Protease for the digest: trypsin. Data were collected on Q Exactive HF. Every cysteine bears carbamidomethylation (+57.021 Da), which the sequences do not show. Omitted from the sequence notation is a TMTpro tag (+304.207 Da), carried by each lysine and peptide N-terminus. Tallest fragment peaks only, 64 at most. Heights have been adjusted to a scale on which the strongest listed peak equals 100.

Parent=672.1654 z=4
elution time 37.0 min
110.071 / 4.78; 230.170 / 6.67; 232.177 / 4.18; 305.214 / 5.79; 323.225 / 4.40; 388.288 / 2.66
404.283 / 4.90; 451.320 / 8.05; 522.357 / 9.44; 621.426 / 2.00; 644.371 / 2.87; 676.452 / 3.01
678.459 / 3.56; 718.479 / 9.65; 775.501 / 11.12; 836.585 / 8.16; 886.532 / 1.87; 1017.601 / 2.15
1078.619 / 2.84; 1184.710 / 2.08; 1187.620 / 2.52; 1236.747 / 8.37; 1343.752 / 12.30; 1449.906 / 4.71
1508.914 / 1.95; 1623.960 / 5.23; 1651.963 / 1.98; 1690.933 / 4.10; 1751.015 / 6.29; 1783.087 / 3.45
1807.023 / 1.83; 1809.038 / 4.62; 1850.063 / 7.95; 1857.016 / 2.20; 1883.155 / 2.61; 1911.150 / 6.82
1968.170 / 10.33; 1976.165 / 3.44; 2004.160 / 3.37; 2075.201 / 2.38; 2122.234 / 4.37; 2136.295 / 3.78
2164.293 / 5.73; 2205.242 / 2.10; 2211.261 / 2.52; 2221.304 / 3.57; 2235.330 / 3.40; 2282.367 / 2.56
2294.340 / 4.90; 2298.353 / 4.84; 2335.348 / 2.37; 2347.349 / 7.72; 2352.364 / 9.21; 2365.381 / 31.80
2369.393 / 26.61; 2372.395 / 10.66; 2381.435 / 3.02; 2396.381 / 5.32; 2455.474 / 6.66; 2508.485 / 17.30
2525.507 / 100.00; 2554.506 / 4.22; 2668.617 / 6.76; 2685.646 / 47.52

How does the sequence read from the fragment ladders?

The neutral mass calculated from the precursor m/z 672.1654 and charge 4+ is 2684.632 Da.

y fragments, read from the C-terminus, starting with one water and one proton (19.018):
y1 451.320: +432.302 = K(+304.21)
y2 522.357: +71.037 = A
y3 621.426: +99.069 = V
y4 718.479: +97.053 = P
y5 775.501: +57.022 = G
y7 1017.601: +242.100 = a gap, perhaps N + Q
y8 1449.906: +432.305 = K(+304.21)
y10 1651.963: +202.057 = a gap, perhaps D + S
y12 1850.063: +198.100 = a gap, perhaps P + T
y13 2282.367: +432.304 = K(+304.21)
Gap from the last y ion to MH+: 403.27 = V with the terminal +304.21

b fragments, read from the N-terminus, starting with one proton (1.007):
b1 404.283: +403.276 = V with the terminal +304.21
b2 836.585: +432.302 = K(+304.21)
b(n) 1236.747: +400.162 = residues not identified by this step
b(n) 1783.087: +546.340 = a gap, perhaps K(+304.21) + N
b(n) 1911.150: +128.063 = Q
b(n) 1968.170: +57.020 = G
b(n) 2164.293: +196.123 = a gap, perhaps P + V
b(n) 2235.330: +71.037 = A
Last b ion to whole peptide (MH+, less water): 432.30 = K(+304.21)

b 1783.087 plus y 1017.601 differs from the neutral mass plus two protons by 114.04 = N

So far the sequence reads VK[gap 198.100][gap 202.057]KNQGPVAK, with masses in place of the unread parts.

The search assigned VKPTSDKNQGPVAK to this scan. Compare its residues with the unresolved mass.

PT accounts for the 198.100 gap (calc. 198.100).
SD accounts for the 202.057 gap (calc. 202.059).
Peptide mass: 2684.633 Da (calculated).

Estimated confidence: very high
Annotated peaks: [(451.320, "y1 +K"), (522.357, "y2 +A"), (621.426, "y3 +V"), (718.479, "y4 +P"), (775.501, "y5 +G"), (1017.601, "y7 +NQ"), (1449.906, "y8 +K"), (1651.963, "y10 +SD"), (1850.063, "y12 +PT"), (2282.367, "y13 +K"), (404.283, "b1 +V"), (836.585, "b2 +K"), (1236.747, "b6"), (1783.087, "b8 +KN"), (1911.150, "b9 +Q"), (1968.170, "b10 +G"), (2164.293, "b12 +PV"), (2235.330, "b13 +A"), (886.532, "y6-NH3"), (1883.155, "a9"), (2136.295, "a12"), (2685.646, "parent"), (305.214, "cleaved tag")]